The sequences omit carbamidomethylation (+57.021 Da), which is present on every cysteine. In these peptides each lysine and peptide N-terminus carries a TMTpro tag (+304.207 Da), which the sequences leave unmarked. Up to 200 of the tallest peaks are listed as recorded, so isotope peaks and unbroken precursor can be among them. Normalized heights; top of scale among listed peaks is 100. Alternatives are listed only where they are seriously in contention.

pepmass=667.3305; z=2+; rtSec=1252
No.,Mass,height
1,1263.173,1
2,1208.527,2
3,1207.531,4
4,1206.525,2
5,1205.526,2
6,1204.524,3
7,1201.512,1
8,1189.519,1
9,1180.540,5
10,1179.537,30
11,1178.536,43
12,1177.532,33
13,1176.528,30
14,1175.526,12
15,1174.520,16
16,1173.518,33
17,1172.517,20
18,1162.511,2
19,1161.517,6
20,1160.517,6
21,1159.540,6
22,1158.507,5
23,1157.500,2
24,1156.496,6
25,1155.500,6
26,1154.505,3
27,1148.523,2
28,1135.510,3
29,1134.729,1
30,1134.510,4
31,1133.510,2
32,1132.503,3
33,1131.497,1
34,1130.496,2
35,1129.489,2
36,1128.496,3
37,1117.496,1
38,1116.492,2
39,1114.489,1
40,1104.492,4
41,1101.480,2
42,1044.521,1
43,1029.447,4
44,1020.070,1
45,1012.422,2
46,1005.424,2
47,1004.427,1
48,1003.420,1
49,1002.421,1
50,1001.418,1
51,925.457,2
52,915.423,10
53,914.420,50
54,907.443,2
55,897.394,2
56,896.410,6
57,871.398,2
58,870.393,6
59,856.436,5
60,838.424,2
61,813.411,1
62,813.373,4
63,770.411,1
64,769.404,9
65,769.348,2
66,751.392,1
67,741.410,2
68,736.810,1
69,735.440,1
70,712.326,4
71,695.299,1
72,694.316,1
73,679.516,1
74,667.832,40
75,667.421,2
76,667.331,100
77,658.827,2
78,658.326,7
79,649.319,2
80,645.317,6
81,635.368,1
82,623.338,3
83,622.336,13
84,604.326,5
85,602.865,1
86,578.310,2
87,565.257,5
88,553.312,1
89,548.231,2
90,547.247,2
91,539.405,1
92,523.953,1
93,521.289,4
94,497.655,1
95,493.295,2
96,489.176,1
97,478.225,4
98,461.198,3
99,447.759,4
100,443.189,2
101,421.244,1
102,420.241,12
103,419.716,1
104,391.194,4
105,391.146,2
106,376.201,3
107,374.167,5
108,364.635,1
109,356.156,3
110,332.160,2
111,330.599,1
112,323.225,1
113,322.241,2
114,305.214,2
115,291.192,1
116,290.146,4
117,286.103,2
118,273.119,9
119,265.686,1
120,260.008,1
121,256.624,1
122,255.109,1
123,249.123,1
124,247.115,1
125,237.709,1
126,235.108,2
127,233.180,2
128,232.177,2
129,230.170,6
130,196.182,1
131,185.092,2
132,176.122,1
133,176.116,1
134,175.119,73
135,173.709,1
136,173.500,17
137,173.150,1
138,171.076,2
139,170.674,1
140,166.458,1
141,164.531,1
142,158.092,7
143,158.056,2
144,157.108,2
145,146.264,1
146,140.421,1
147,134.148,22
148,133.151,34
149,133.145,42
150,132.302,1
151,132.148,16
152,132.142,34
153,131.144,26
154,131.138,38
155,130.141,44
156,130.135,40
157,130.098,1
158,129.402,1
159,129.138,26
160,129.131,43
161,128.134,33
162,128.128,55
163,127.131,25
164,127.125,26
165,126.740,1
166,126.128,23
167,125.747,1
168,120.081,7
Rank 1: DTTFSSTDR
Confidence: 0.99
Competing matches: nothing close
Modifications: only the fixed ones; Molecular formula: C49[13C]7H89N13[15N]2O22; Monoisotopic mass: 1332.6482 Da; Mass error: -1.3 ppm; Share of listed intensity explained: 69%; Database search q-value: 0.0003; Precursor neutral mass: 1332.646 Da
Peak annotations: 667.331 is prec^2, 175.119 is y1, 128.128 is tag reporter, 914.420 is y8, 130.141 is tag reporter, 129.131 is tag reporter, 133.145 is tag reporter, 130.135 is tag reporter, 667.832 is prec^2 isotope, 131.138 is tag reporter, 133.151 is tag reporter, 132.142 is tag reporter, 128.134 is tag reporter, 127.125 is tag reporter, 129.138 is tag reporter, 131.144 is tag reporter, 127.131 is tag reporter, 126.128 is tag reporter, 134.148 is tag reporter, 132.148 is tag reporter, 622.336 is b3, 420.241 is b1, 915.423 is y8 isotope, 273.119 is y2-NH3, 769.404 is b4, 120.081 is immonium F, 158.092 is y1-NH3, 658.326 is prec-H2O^2, 1159.540 is b8, 896.410 is y8-H2O, 565.257 is y5, 856.436 is b5, 374.167 is y3-NH3, 604.326 is b3-H2O, 813.373 is y7, 712.326 is y6, 290.146 is y2, 478.225 is y4, 391.194 is y3, 521.289 is b2, 461.198 is y4-NH3, 623.338 is b3 isotope, 838.424 is b5-H2O, 305.214 is intact tag, 391.146 is int. SSTD, 235.108 is int. FS, 741.410 is a4, 493.295 is a2, 897.394 is y8-NH3, 925.457 is b6-H2O, 548.231 is y5-NH3, 547.247 is y5-H2O, 658.827 is prec-H2O^2 isotope, 157.108 is y1-H2O, 694.316 is y6-H2O, 176.122 is y1 isotope, 751.392 is b4-H2O, 1044.521 is b7, 695.299 is y6-NH3, 249.123 is int. TF, 770.411 is b4 isotope, 421.244 is b1 isotope

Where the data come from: The biological source of the sample is Rattus norvegicus. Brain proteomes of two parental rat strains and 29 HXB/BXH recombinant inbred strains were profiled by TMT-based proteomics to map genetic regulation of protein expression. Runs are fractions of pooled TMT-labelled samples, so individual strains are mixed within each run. Recorded for this sample: material: whole brain. Cleavage enzyme: trypsin. Measured on Orbitrap Fusion (HCD).